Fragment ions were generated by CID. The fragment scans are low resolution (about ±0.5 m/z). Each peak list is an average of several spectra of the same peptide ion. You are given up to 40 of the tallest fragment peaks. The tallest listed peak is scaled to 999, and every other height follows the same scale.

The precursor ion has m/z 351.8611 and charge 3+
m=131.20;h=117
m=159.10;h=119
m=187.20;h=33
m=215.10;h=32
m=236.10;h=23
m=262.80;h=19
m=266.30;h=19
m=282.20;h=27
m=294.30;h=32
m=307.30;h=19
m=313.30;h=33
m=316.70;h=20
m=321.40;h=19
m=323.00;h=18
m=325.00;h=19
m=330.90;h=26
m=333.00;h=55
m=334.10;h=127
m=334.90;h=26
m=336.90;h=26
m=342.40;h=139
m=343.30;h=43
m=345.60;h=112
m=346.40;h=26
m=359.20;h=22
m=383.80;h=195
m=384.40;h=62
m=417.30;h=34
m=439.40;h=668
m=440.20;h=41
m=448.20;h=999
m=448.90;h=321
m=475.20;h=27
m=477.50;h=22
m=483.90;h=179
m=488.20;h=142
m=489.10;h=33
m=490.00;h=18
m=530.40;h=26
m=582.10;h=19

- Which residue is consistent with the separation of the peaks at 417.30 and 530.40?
  Spacing 113.10 -> leucine or isoleucine (L/I), residue mass 113.08.

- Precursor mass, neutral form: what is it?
  It is 1052.561 Da, since (m/z − 1.00728) × 3 gives that value.

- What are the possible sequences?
  1. SAEVHLIER [confident]

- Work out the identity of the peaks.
  a2 at 131.20, b2 at 159.10, y5^2+ at 334.10, y6^2+ at 383.80, y3 at 417.30, y7-18^2+ at 439.40, y7^2+ at 448.20, y8^2+ at 483.90, y4 at 530.40

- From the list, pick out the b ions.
  b2.

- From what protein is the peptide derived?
  Riboflavin kinase (fmn1, O74866), residues 94 to 102.